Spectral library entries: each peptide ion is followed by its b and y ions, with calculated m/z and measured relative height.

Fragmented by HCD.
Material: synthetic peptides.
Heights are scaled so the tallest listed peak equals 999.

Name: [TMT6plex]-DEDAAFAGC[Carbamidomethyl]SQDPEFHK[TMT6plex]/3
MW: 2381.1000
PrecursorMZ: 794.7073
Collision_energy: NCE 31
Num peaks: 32
257.171 170 y_2(2+)
330.705 230 y_3(2+)
345.197 50 b_1
376.276 390 y_1
395.226 50 y_4(2+)
443.753 999 y_5(2+)
474.240 30 b_2
501.266 90 y_6(2+)
513.335 390 y_2
565.296 10 y_7(2+)
589.267 170 b_3
608.812 50 y_8(2+)
660.304 100 b_4
660.403 170 y_3
688.827 30 y_9(2+)
717.338 40 y_10(2+)
731.341 400 b_5
752.856 30 y_11(2+)
789.446 40 y_4
826.390 10 y_12(2+)
878.409 230 b_6
886.498 370 y_5
897.428 10 y_14(2+)
949.446 150 b_7
1001.525 70 y_6
1006.468 100 b_8
1129.584 10 y_7
1166.499 40 b_9
1216.616 20 y_8
1253.531 20 b_10
1381.589 10 b_11
1496.616 50 b_12

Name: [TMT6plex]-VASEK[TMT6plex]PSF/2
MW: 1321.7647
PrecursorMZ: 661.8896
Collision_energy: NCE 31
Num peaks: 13
253.118 20 y_2
329.239 529 b_1
350.171 90 y_3
400.276 240 b_2
487.308 999 b_3
535.834 80 b_6(2+)
579.350 330 b_7(2+)
616.350 360 b_4
707.429 390 y_4
836.472 90 y_5
923.504 270 y_6
973.608 70 b_5
994.541 639 y_7

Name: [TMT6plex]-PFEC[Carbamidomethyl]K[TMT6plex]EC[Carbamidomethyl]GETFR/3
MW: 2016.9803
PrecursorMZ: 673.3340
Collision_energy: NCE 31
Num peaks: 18
175.119 789 y_1
322.187 120 y_2
423.235 480 y_3
474.291 80 b_2
560.815 210 b_5(2+)
603.334 270 b_3
625.336 549 b_6(2+)
628.319 70 y_8(2+)
705.352 200 b_7(2+)
708.334 450 y_9(2+)
733.862 200 b_8(2+)
769.330 290 y_6
772.855 130 y_10(2+)
798.384 999 b_9(2+)
846.390 200 y_11(2+)
848.907 639 b_10(2+)
898.372 50 y_7
922.442 869 b_11(2+)

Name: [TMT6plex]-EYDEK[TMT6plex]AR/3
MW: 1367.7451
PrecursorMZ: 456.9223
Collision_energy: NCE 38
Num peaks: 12
175.119 999 y_1
246.156 80 y_2
302.211 220 y_3(2+)
359.213 250 b_1
366.732 979 y_4(2+)
424.245 80 y_5(2+)
505.777 330 y_6(2+)
522.276 170 b_2
562.305 490 b_5(2+)
597.824 410 b_6(2+)
637.303 669 b_3
766.346 150 b_4

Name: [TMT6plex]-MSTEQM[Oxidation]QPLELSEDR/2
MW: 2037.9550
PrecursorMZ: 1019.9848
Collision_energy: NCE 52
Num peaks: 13
175.119 999 y_1
290.146 310 y_2
361.211 579 b_1
419.188 80 y_3
448.243 400 b_2
506.221 90 y_4
549.290 260 b_3
619.305 140 y_5
678.333 400 b_4
748.347 30 y_6
806.392 210 b_5
861.431 20 y_7
958.484 40 y_8